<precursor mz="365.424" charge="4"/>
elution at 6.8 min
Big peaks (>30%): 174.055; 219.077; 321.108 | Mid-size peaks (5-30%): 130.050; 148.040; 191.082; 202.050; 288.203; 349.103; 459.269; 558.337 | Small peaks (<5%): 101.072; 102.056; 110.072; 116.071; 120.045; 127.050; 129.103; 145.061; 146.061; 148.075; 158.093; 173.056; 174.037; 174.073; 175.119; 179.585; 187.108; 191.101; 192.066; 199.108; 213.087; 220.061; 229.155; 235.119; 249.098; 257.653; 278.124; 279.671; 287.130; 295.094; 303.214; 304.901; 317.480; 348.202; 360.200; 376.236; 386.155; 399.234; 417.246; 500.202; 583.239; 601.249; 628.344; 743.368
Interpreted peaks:
101.072 → immonium Q
102.056 → immonium E
110.072 → immonium H
158.093 → y1-NH3+
175.119 → y1+
213.087 → b4-H2O++
249.098 → b2+
288.203 → y2+
386.155 → b3+
399.234 → y3-H2O+
417.246 → y3+
500.202 → b5+
583.239 → b6-H2O+
601.249 → b6+
628.344 → y6-H2O+
743.368 → y7-H2O+
Candidate: [-17.0265]-QHHGGTPDGTAEIR
Probability: 0.90
Formula: C60H91N21O22
Theoretical neutral mass: 1457.6648 Da
Share of listed intensity explained: 9%
Backbone bonds with an ion: 7 of 13

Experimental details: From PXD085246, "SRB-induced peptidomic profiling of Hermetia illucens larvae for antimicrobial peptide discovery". The sample material stems from Hermetia illucens. The study looks for antimicrobial peptides that black soldier fly larvae make when challenged with the sulfate-reducing bacterium Desulfovibrio vulgaris. Fifth-instar larvae injected with D. vulgaris were compared with untreated control larvae by peptidomics, and upregulated peptides were screened as antimicrobial candidates. Sample conditions: material: whole larvae; time: fifth-instar larvae, 24 h after challenge; treatment: untreated control; extract: 8 M urea lysate, ultrafiltration filtrate (peptides). Protease digestion: not performed. Acquisition details: instrument Q Exactive HF-X, fragmentation HCD.